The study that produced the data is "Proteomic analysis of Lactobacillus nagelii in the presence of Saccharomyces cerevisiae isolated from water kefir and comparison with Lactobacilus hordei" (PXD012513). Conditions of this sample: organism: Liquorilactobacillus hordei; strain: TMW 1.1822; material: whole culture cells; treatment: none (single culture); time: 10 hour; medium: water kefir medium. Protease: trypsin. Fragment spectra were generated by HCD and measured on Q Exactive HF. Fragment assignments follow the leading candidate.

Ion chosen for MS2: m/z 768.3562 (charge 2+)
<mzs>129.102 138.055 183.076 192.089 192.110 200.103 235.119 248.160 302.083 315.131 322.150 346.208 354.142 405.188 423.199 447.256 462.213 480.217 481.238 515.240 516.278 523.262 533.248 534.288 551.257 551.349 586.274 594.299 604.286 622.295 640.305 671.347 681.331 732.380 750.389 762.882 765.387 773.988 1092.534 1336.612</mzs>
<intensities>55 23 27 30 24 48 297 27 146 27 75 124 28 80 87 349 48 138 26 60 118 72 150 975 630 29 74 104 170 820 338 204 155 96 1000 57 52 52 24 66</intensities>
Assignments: y2 (248.160); y6 (765.387); y9 (1092.534); y11 (1336.612); b2 (200.103); b3 (315.131); y1-H2O (129.102); y8-NH3 2+ (481.238); b2-NH3 (183.076)
Candidate peptides:
1. AQDENNVEEMKTK - probable, 90%
Mods: none; Molecular formula: C61H102N18O26S; Monoisotopic mass: 1534.6933 Da; Precursor mass error: +2.9 ppm; Share of listed intensity explained: 5%; Cleavages seen: 5 of 12; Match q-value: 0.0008; From protein: Chaperone protein DnaK (dnaK, A0A3Q8CM07); Protein's organism: Liquorilactobacillus hordei; Residues whose order the peaks leave open: A1-Q2, N5-V7, E8-K11, T12-K13